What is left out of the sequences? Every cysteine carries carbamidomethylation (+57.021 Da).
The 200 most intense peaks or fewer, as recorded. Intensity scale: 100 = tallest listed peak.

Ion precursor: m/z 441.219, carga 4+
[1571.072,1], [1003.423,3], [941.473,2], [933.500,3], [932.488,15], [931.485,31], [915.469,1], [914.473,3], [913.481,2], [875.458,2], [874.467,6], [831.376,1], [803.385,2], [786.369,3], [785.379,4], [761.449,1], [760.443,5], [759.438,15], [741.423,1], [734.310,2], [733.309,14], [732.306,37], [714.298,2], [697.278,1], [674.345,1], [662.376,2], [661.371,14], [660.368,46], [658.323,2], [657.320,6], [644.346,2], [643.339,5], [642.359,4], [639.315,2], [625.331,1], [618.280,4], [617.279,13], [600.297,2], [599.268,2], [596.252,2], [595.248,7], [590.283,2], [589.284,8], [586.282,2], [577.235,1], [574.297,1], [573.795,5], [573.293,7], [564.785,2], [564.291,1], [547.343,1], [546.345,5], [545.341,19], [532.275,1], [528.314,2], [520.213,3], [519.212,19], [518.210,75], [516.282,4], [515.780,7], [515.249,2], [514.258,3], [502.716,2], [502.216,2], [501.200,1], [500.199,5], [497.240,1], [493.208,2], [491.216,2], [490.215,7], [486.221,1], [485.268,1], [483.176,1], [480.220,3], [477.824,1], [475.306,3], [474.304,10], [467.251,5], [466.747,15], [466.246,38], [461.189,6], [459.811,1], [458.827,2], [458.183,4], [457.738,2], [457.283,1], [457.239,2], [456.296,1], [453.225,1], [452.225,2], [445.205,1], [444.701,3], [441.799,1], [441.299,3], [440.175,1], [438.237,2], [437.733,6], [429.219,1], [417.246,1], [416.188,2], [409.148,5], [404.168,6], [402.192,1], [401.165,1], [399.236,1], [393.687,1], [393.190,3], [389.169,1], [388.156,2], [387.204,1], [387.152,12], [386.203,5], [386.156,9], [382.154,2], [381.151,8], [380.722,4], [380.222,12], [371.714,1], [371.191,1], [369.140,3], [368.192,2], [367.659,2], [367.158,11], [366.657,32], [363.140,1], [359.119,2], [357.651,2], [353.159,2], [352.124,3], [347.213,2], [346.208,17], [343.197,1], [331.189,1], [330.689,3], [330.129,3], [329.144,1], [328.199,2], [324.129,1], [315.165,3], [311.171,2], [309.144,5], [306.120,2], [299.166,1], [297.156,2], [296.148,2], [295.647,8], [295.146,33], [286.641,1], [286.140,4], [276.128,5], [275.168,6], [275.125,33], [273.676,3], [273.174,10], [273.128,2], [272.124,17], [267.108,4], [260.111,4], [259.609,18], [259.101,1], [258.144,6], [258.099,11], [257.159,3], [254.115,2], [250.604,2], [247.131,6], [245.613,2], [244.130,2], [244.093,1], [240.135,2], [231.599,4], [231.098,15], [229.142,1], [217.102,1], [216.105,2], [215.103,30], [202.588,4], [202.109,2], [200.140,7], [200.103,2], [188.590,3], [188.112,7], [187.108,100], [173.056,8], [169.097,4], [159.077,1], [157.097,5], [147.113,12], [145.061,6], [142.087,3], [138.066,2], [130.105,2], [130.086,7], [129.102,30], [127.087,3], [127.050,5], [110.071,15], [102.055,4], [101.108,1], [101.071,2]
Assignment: HHEGGVDVGDVDAKAQK [confident, 99%]
Elemental formula: C73H116N24O27 | Theoretical neutral mass: 1760.8442 Da | Backbone bonds with an ion: 15 of 16 | Source protein: ATP-citrate synthase (ACLY, P53396) | Cleavage: one end was not made by the enzyme | Residues whose order the peaks leave open: none
Matched peaks: 147.113 is y1, 275.168 is y2, 346.208 is y3, 474.304 is y4, 545.341 is y5, 273.174 is y5(2+), 660.368 is y6, 330.689 is y6(2+), 759.438 is y7, 380.222 is y7(2+), 874.467 is y8, 437.733 is y8(2+), 931.485 is y9, 466.246 is y9(2+), 515.780 is y10(2+), 573.293 is y11(2+), 275.125 is b2, 138.066 is b2(2+), 404.168 is b3, 202.588 is b3(2+), 461.189 is b4, 231.098 is b4(2+), 518.210 is b5, 259.609 is b5(2+), 617.279 is b6, 309.144 is b6(2+), 732.306 is b7, 366.657 is b7(2+), 831.376 is b8, 416.188 is b8(2+), 444.701 is b9(2+), 1003.423 is b10, 502.216 is b10(2+), 129.102 is y1-H2O, 130.086 is y1-NH3, 257.159 is y2-H2O, 258.144 is y2-NH3, 328.199 is y3-H2O, 456.296 is y4-H2O, 229.142 is y4-NH3(2+), 528.314 is y5-NH3, 642.359 is y6-H2O, 643.339 is y6-NH3, 741.423 is y7-H2O, 429.219 is y8-NH3(2+), 913.481 is y9-H2O, 457.239 is y9-H2O(2+), 564.291 is y11-H2O(2+), 564.785 is y11-NH3(2+), 386.156 is b3-H2O, 500.199 is b5-H2O, 250.604 is b5-H2O(2+), 599.268 is b6-H2O, 714.298 is b7-H2O, 357.651 is b7-H2O(2+), 493.208 is b10-H2O(2+), 247.131 is a2, 490.215 is a5, 589.284 is a6, 803.385 is a8, 145.061 is int(GD-CO), 157.097 is int(GV), 173.056 is int(GD), 187.108 is int(VD-CO), 200.103 is int(AQ), 200.140 is int(AK), 215.103 is int(VD), 244.093 is int(EGG), 267.108 is int(HE), 272.124 is int(GVD), 286.140 is int(VDA), 306.120 is int(HEG-H2O), 315.165 is int(DAK), 324.129 is int(HEG), 329.144 is int(GGVD), 330.129 is int(DVD), 371.191 is int(GVDV), 381.151 is int(HEGG), 386.203 is int(DAKA), 387.152 is int(DVGD), 399.236 is int(AKAQ), 401.165 is int(DVDA), 101.071 is immonium Q, 101.108 is immonium K, 102.055 is immonium E, 110.071 is immonium H, 130.105 is y1-H2O isotope, 188.112 is int(VD-CO) isotope, 216.105 is int(VD) isotope, 231.599 is b4(2+) isotope, 260.111 is b5(2+) isotope, 273.128 is int(GVD) isotope, 273.676 is y5(2+) isotope, 276.128 is b2 isotope, 331.189 is y6(2+) isotope, 347.213 is y3 isotope, 367.158 is b7(2+) isotope, 367.659 is b7(2+) 2nd isotope, 380.722 is y7(2+) isotope, 382.154 is int(HEGG) isotope, 387.204 is int(DAKA) isotope, 388.156 is int(DVGD) isotope, 438.237 is y8(2+) isotope, 445.205 is b9(2+) isotope, 457.738 is y9-H2O(2+) isotope, 466.747 is y9(2+) isotope, 467.251 is y9(2+) 2nd isotope, 475.306 is y4 isotope, 491.216 is a5 isotope, 501.200 is b5-H2O isotope, 502.716 is b10(2+) isotope, 516.282 is y10(2+) isotope, 519.212 is b5 isotope, 520.213 is b5 2nd isotope, 546.345 is y5 isotope, 573.795 is y11(2+) isotope, 574.297 is y11(2+) 2nd isotope, 590.283 is a6 isotope, 618.280 is b6 isotope, 644.346 is y6-NH3 isotope, 661.371 is y6 isotope, 662.376 is y6 2nd isotope, 733.309 is b7 isotope, 734.310 is b7 2nd isotope, 760.443 is y7 isotope, 761.449 is y7 2nd isotope, 932.488 is y9 isotope, 933.500 is y9 2nd isotope

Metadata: Organism of origin: Homo sapiens. The proteins underwent trypsin digestion. Fragmented using HCD.